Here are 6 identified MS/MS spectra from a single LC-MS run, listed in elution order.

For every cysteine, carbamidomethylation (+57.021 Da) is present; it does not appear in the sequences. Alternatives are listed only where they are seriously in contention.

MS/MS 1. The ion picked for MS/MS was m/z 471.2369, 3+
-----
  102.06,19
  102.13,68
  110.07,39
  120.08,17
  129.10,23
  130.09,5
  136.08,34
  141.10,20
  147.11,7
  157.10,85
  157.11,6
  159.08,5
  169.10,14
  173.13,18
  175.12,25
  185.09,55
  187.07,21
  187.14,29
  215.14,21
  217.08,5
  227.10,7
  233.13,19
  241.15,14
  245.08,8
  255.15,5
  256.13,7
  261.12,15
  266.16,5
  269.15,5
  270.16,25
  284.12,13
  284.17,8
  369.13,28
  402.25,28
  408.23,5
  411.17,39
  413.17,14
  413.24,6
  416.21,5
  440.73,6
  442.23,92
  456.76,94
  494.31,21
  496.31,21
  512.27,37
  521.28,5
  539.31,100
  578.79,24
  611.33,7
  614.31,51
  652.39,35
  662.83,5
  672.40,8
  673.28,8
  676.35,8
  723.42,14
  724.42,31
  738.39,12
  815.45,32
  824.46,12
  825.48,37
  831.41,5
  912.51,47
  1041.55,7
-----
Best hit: SPADEPYIHNIR (prob. 0.99)
Intensity explained: 68%; Observed mass: 1410.689 Da; Residues whose order the peaks leave open: N10-I11
Annotation:
-----
  102.06,19 = imm. E
  102.13,68 = ?
  110.07,39 = imm. H
  120.08,17 = ?
  129.10,23 = ?
  130.09,5 = ?
  136.08,34 = imm. Y
  141.10,20 = internal PA-CO
  147.11,7 = ?
  157.10,85 = a2
  157.11,6 = y1-H2O
  159.08,5 = internal AD-CO
  169.10,14 = internal PA
  173.13,18 = ?
  175.12,25 = y1
  185.09,55 = b2
  187.07,21 = internal AD
  187.14,29 = ?
  215.14,21 = ?
  217.08,5 = internal DE-CO
  227.10,7 = internal EP
  233.13,19 = internal PY-CO
  241.15,14 = ?
  245.08,8 = internal DE
  255.15,5 = ?
  256.13,7 = b3
  261.12,15 = internal PY
  266.16,5 = ?
  269.15,5 = ?
  270.16,25 = y4^2
  284.12,13 = internal PAD
  284.17,8 = ?
  369.13,28 = ?
  402.25,28 = y3
  408.23,5 = y6^2
  411.17,39 = ?
  413.17,14 = internal PADE
  413.24,6 = ?
  416.21,5 = ?
  440.73,6 = ?
  442.23,92 = y11^3
  456.76,94 = y7^2
  494.31,21 = ?
  496.31,21 = ?
  512.27,37 = y8-H2O^2
  521.28,5 = y8^2
  539.31,100 = y4
  578.79,24 = y9^2
  611.33,7 = ?
  614.31,51 = y10^2
  652.39,35 = y5
  662.83,5 = y11^2
  672.40,8 = ?
  673.28,8 = internal PADEPY
  676.35,8 = ?
  723.42,14 = ?
  724.42,31 = ?
  738.39,12 = ?
  815.45,32 = y6
  824.46,12 = ?
  825.48,37 = ?
  831.41,5 = ?
  912.51,47 = y7
  1041.55,7 = y8
-----

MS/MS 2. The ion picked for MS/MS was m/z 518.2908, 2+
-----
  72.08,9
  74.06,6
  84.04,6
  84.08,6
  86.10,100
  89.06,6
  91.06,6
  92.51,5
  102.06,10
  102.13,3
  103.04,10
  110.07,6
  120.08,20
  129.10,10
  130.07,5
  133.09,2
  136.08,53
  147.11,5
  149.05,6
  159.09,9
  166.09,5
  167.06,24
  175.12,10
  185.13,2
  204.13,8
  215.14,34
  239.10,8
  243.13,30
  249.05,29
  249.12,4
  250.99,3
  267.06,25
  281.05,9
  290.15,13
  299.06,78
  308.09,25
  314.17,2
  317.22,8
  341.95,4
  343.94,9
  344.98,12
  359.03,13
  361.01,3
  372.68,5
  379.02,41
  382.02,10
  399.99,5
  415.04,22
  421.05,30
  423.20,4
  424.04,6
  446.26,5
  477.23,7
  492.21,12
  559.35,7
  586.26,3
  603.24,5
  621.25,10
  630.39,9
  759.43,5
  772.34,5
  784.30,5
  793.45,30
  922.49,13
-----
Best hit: IEYALEIGK (prob. 0.99)
Intensity explained: 39%; Observed mass: 1034.567 Da; Residues whose order the peaks leave open: none
Annotation:
-----
  72.08,9 = ?
  74.06,6 = ?
  84.04,6 = imm. E-H2O
  84.08,6 = imm. K-NH3
  86.10,100 = imm. L/I
  89.06,6 = ?
  91.06,6 = ?
  92.51,5 = ?
  102.06,10 = imm. E
  102.13,3 = ?
  103.04,10 = ?
  110.07,6 = ?
  120.08,20 = ?
  129.10,10 = y1-H2O
  130.07,5 = ?
  133.09,2 = ?
  136.08,53 = imm. Y
  147.11,5 = y1
  149.05,6 = ?
  159.09,9 = ?
  166.09,5 = ?
  167.06,24 = ?
  175.12,10 = ?
  185.13,2 = ?
  204.13,8 = y2
  215.14,34 = a2
  239.10,8 = ?
  243.13,30 = b2
  249.05,29 = ?
  249.12,4 = ?
  250.99,3 = ?
  267.06,25 = ?
  281.05,9 = ?
  290.15,13 = ?
  299.06,78 = ?
  308.09,25 = ?
  314.17,2 = internal ALE
  317.22,8 = y3
  341.95,4 = ?
  343.94,9 = ?
  344.98,12 = ?
  359.03,13 = ?
  361.01,3 = ?
  372.68,5 = ?
  379.02,41 = ?
  382.02,10 = ?
  399.99,5 = ?
  415.04,22 = ?
  421.05,30 = ?
  423.20,4 = ?
  424.04,6 = ?
  446.26,5 = y4
  477.23,7 = b4
  492.21,12 = ?
  559.35,7 = y5
  586.26,3 = ?
  603.24,5 = ?
  621.25,10 = ?
  630.39,9 = y6
  759.43,5 = ?
  772.34,5 = ?
  784.30,5 = ?
  793.45,30 = y7
  922.49,13 = y8
-----

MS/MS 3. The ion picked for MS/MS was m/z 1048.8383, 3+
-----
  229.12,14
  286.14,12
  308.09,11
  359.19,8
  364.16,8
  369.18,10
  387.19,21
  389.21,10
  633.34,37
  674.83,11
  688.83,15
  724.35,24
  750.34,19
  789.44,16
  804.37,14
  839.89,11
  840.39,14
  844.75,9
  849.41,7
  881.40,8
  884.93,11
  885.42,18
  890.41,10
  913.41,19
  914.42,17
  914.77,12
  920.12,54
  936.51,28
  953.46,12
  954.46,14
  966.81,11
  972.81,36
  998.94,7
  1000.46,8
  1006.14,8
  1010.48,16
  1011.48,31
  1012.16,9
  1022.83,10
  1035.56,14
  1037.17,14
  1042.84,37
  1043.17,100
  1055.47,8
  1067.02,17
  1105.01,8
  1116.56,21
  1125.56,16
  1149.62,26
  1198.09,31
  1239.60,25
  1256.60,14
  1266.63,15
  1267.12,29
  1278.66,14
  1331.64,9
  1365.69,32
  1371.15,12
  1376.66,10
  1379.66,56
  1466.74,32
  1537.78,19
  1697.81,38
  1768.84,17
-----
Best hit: LDGTPEHYVINHACATSENVFRPFGQGK (prob. 0.99)
Intensity explained: 75%; Observed mass: 3143.493 Da; Residues whose order the peaks leave open: L1-D2, P5-E6, P23-F24, G25-K28
Annotation:
-----
  229.12,14 = b2
  286.14,12 = b3
  308.09,11 = ?
  359.19,8 = a4
  364.16,8 = internal PEH
  369.18,10 = b4-H2O
  387.19,21 = b4
  389.21,10 = y4
  633.34,37 = y6
  674.83,11 = y12-NH3^2
  688.83,15 = b12^2
  724.35,24 = b13^2
  750.34,19 = b7
  789.44,16 = y7
  804.37,14 = b14^2
  839.89,11 = b15^2
  840.39,14 = b15^2 M+1
  844.75,9 = ?
  849.41,7 = y15^2
  881.40,8 = b16-H2O^2
  884.93,11 = y16^2
  885.42,18 = ?
  890.41,10 = b16^2
  913.41,19 = b8
  914.42,17 = ?
  914.77,12 = ?
  920.12,54 = ?
  936.51,28 = y8
  953.46,12 = y17^2
  954.46,14 = ?
  966.81,11 = ?
  972.81,36 = ?
  998.94,7 = ?
  1000.46,8 = ?
  1006.14,8 = ?
  1010.48,16 = y18^2
  1011.48,31 = ?
  1012.16,9 = ?
  1022.83,10 = ?
  1035.56,14 = ?
  1037.17,14 = ?
  1042.84,37 = parent-H2O^3
  1043.17,100 = parent-NH3^3
  1055.47,8 = b19^2
  1067.02,17 = y19^2
  1105.01,8 = b20^2
  1116.56,21 = y20^2
  1125.56,16 = b10
  1149.62,26 = y10
  1198.09,31 = y21^2
  1239.60,25 = b11
  1256.60,14 = ?
  1266.63,15 = y22^2
  1267.12,29 = y22^2 M+1
  1278.66,14 = y11
  1331.64,9 = ?
  1365.69,32 = y12
  1371.15,12 = y24-NH3^2
  1376.66,10 = b12
  1379.66,56 = y24^2
  1466.74,32 = y13
  1537.78,19 = y14
  1697.81,38 = y15
  1768.84,17 = y16
-----

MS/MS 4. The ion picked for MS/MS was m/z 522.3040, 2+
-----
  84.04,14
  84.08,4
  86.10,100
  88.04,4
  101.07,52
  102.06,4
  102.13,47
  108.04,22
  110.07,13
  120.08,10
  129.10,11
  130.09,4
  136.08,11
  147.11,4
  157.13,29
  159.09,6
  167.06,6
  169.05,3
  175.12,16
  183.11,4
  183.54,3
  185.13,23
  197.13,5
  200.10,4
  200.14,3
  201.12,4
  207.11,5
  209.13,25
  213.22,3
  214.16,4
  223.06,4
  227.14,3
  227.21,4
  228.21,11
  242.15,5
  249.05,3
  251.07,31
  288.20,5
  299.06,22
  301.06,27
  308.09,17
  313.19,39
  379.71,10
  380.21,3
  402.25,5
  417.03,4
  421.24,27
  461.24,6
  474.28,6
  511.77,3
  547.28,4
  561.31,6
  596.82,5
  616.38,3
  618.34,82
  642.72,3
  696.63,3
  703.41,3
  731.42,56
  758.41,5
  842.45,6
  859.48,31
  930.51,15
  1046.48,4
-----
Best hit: LAQLGSWLR (prob. 0.99)
Intensity explained: 58%; Observed mass: 1042.593 Da; Residues whose order the peaks leave open: none
Annotation:
-----
  84.04,14 = imm. Q-NH3
  84.08,4 = ?
  86.10,100 = imm. L/I
  88.04,4 = ?
  101.07,52 = imm. Q
  102.06,4 = ?
  102.13,47 = ?
  108.04,22 = ?
  110.07,13 = ?
  120.08,10 = ?
  129.10,11 = ?
  130.09,4 = ?
  136.08,11 = ?
  147.11,4 = ?
  157.13,29 = a2
  159.09,6 = imm. W
  167.06,6 = ?
  169.05,3 = ?
  175.12,16 = y1
  183.11,4 = ?
  183.54,3 = ?
  185.13,23 = b2
  197.13,5 = ?
  200.10,4 = internal AQ
  200.14,3 = ?
  201.12,4 = ?
  207.11,5 = ?
  209.13,25 = ?
  213.22,3 = ?
  214.16,4 = internal QL-CO
  223.06,4 = ?
  227.14,3 = ?
  227.21,4 = ?
  228.21,11 = ?
  242.15,5 = internal QL
  249.05,3 = ?
  251.07,31 = ?
  288.20,5 = y2
  299.06,22 = ?
  301.06,27 = ?
  308.09,17 = ?
  313.19,39 = b3
  379.71,10 = ?
  380.21,3 = ?
  402.25,5 = ?
  417.03,4 = ?
  421.24,27 = y7-H2O^2
  461.24,6 = ?
  474.28,6 = y3
  511.77,3 = ?
  547.28,4 = ?
  561.31,6 = y4
  596.82,5 = ?
  616.38,3 = ?
  618.34,82 = y5
  642.72,3 = ?
  696.63,3 = ?
  703.41,3 = ?
  731.42,56 = y6
  758.41,5 = ?
  842.45,6 = y7-NH3
  859.48,31 = y7
  930.51,15 = y8
  1046.48,4 = ?
-----

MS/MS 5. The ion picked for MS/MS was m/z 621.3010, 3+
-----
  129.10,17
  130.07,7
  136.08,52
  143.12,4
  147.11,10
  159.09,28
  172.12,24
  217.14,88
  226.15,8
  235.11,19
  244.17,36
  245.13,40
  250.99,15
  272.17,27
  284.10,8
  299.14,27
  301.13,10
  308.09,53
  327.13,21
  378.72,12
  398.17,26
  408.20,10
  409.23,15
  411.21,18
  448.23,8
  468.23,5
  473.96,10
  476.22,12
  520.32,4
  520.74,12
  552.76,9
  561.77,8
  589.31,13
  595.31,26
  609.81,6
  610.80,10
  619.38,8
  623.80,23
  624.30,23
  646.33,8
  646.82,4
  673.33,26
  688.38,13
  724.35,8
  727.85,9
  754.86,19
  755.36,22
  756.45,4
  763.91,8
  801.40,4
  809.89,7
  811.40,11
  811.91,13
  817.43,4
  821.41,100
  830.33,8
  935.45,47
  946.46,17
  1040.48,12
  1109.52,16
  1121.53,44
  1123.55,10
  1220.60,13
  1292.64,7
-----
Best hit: MLYYAVWNPEWHPR (prob. 0.99)
Intensity explained: 56%; Observed mass: 1860.881 Da; Residues whose order the peaks leave open: M1-L2, P13-R14
Annotation:
-----
  129.10,17 = ?
  130.07,7 = ?
  136.08,52 = imm. Y
  143.12,4 = ?
  147.11,10 = ?
  159.09,28 = imm. W
  172.12,24 = ?
  217.14,88 = a2
  226.15,8 = ?
  235.11,19 = internal YA
  244.17,36 = ?
  245.13,40 = b2
  250.99,15 = ?
  272.17,27 = y2
  284.10,8 = ?
  299.14,27 = internal YY-CO
  301.13,10 = internal WN
  308.09,53 = ?
  327.13,21 = internal YY
  378.72,12 = ?
  398.17,26 = internal YYA
  408.20,10 = b3
  409.23,15 = y3
  411.21,18 = y6^2
  448.23,8 = ?
  468.23,5 = y7^2
  473.96,10 = ?
  476.22,12 = ?
  520.32,4 = ?
  520.74,12 = ?
  552.76,9 = y8-NH3^2
  561.77,8 = ?
  589.31,13 = ?
  595.31,26 = y4
  609.81,6 = ?
  610.80,10 = y9^2
  619.38,8 = ?
  623.80,23 = ?
  624.30,23 = ?
  646.33,8 = y10^2
  646.82,4 = ?
  673.33,26 = ?
  688.38,13 = ?
  724.35,8 = y5
  727.85,9 = y11^2
  754.86,19 = ?
  755.36,22 = ?
  756.45,4 = ?
  763.91,8 = ?
  801.40,4 = ?
  809.89,7 = ?
  811.40,11 = ?
  811.91,13 = ?
  817.43,4 = ?
  821.41,100 = y6
  830.33,8 = ?
  935.45,47 = y7
  946.46,17 = ?
  1040.48,12 = ?
  1109.52,16 = ?
  1121.53,44 = y8
  1123.55,10 = ?
  1220.60,13 = y9
  1292.64,7 = ?
-----

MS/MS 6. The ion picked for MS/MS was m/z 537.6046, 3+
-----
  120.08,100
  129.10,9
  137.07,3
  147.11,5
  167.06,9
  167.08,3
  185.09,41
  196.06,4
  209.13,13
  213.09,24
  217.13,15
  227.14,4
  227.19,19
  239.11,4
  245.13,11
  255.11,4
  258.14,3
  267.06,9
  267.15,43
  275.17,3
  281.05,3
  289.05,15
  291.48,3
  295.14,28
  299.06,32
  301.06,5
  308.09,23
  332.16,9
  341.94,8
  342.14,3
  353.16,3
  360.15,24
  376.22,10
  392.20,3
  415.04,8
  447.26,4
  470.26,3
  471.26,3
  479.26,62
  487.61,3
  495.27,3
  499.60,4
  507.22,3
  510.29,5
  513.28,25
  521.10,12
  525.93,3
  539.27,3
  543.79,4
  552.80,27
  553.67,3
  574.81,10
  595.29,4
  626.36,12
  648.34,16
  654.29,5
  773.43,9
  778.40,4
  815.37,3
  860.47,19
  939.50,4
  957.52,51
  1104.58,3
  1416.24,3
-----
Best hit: DPFFFPSFIHTQK (prob. 0.99)
Intensity explained: 70%; Observed mass: 1609.792 Da; Residues whose order the peaks leave open: D1-P2
Annotation:
-----
  120.08,100 = imm. F
  129.10,9 = y1-H2O
  137.07,3 = ?
  147.11,5 = y1
  167.06,9 = ?
  167.08,3 = ?
  185.09,41 = a2
  196.06,4 = ?
  209.13,13 = ?
  213.09,24 = b2
  217.13,15 = internal PF-CO
  227.14,4 = ?
  227.19,19 = ?
  239.11,4 = internal HT
  245.13,11 = internal PF
  255.11,4 = ?
  258.14,3 = y2-NH3
  267.06,9 = ?
  267.15,43 = internal FF-CO
  275.17,3 = y2
  281.05,3 = ?
  289.05,15 = ?
  291.48,3 = ?
  295.14,28 = internal FF
  299.06,32 = ?
  301.06,5 = ?
  308.09,23 = ?
  332.16,9 = a3
  341.94,8 = ?
  342.14,3 = b3-H2O
  353.16,3 = ?
  360.15,24 = b3
  376.22,10 = y3
  392.20,3 = internal PFF
  415.04,8 = ?
  447.26,4 = ?
  470.26,3 = y8-H2O^2
  471.26,3 = ?
  479.26,62 = y8^2
  487.61,3 = ?
  495.27,3 = y4-H2O
  499.60,4 = ?
  507.22,3 = b4
  510.29,5 = ?
  513.28,25 = y4
  521.10,12 = ?
  525.93,3 = ?
  539.27,3 = internal PFFF
  543.79,4 = y9-H2O^2
  552.80,27 = y9^2
  553.67,3 = ?
  574.81,10 = ?
  595.29,4 = ?
  626.36,12 = y5
  648.34,16 = ?
  654.29,5 = b5
  773.43,9 = y6
  778.40,4 = ?
  815.37,3 = ?
  860.47,19 = y7
  939.50,4 = y8-H2O
  957.52,51 = y8
  1104.58,3 = y9
  1416.24,3 = ?
-----

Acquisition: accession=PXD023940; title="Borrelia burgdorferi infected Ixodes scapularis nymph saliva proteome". Sample details: organism: Ixodes scapularis; material: saliva. The proteins underwent trypsin digestion. Data acquired on Q Exactive.